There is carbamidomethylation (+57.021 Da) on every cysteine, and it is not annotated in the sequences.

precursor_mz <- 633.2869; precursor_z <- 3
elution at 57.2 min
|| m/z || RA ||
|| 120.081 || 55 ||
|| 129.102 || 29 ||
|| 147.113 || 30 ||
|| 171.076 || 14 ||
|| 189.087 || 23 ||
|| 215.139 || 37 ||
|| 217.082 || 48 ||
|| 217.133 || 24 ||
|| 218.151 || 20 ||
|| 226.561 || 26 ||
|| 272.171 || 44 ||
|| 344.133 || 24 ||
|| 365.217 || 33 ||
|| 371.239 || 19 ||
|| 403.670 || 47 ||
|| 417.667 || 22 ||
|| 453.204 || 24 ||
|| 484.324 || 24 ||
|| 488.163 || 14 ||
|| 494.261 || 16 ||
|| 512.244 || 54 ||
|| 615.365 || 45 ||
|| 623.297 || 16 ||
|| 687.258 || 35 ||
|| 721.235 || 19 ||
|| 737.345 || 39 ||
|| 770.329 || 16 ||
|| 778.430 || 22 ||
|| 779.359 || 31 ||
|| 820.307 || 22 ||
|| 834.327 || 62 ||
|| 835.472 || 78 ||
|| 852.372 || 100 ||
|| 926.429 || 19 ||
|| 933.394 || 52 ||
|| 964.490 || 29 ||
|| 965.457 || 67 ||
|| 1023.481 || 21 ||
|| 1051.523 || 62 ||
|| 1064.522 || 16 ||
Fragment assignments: y1 = 147.113 | y2 = 218.151 | y3 = 365.217 | y4 = 494.261 | y5 = 623.297 | y6 = 737.345 | y7 = 852.372 | y8 = 965.457 | y9 = 1064.522 | b5 = 687.258 | b5(2+) = 344.133 | b6 = 834.327 | b6(2+) = 417.667 | b7 = 933.394 | y1-H2O = 129.102 | b6-CH4SO = 770.329 | internal-DNEE = 488.163 | immonium F = 120.081
Leading candidate: ICM(ox)HEFVIDNEEFAK
Confidence: almost certain
PTMs: oxidation on M3
Mass error: +0.1 ppm
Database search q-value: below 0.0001
From protein: Probable glycine dehydrogenase (decarboxylating) subunit 2 (gcvPB, H9UCE6)
Protein positions: 369-383
Taxon: Fervidobacterium pennivorans
Order taken from the database: I1-E5

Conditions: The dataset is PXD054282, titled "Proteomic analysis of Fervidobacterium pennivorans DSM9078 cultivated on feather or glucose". Species of origin: Fervidobacterium pennivorans DSM 9078. The sample: strain: DSM 9078; genome: CP003260. Digested with trypsin. Run on Orbitrap Exploris 480.